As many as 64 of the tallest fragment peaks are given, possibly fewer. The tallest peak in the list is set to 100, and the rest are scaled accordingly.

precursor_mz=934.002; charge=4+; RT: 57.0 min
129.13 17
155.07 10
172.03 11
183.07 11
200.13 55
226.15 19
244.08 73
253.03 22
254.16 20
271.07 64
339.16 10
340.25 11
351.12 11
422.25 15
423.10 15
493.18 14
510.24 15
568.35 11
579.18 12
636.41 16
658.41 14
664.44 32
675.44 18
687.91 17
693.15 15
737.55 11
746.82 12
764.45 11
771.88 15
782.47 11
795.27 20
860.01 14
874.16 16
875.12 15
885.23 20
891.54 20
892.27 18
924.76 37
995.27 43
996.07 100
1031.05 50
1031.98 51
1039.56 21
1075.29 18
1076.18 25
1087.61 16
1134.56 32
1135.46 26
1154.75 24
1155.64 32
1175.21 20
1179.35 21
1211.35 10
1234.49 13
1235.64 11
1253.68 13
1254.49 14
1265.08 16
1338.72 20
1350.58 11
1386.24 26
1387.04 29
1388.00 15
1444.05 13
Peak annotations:
y1-H2O	129.13
a2	172.03
b2-NH3	183.07
b2	200.13
y2-H2O	226.15
y2	244.08
b3-H2O	253.03
b3	271.07
y3-H2O	339.16
y3-NH3 or a4	340.25
b4-NH3	351.12
b6-NH3	493.18
b6	510.24
a7 or b12(2+)	579.18
y19(3+)	664.44
y14(2+)	675.44
y20(3+)	687.91
y8	795.27
y26(3+)	860.01
y27(3+)	892.27
y28(3+)	924.76
y19(2+)	995.27
y20(2+)	1031.05
y32(3+)	1075.29
y21(2+)	1087.61
y11	1134.56
y11 13C	1135.46
y25(2+)	1253.68
b26(2+)	1265.08
y28(2+)	1386.24
Proposed sequence: QAAPAAPLKNPPASASSIAPQTWQGSAPNKPAAQAIPK (confidence 0.90)
Molecular formula: C166H266N48O50 | Theoretical neutral mass: 3731.9747 Da | Intensity explained: 52% | Cleavages seen: 15 of 37 | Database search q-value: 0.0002 | Protein: Nuclear pore complex protein Nup214 (nup214.L, Q9PVZ2) | Residues: 1165-1202 | Species: Xenopus laevis | Residues whose order the peaks leave open: Q1-A2, P4-A6, P7-N10, S14-S17, P20-Q24, G25-S26, P28-K30, P31-I36, P37-K38

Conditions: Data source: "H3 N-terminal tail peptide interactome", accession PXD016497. The sample material stems from Xenopus laevis. Recorded for this sample: material: egg extract; extract: biotinylated H3.3 N-terminal tail peptide pull-down, streptavidin beads. Digestion enzyme: trypsin. The mass spectrometer used was Orbitrap Fusion, with HCD as the fragmentation method. MS2 resolution: low (0.5 m/z tolerance).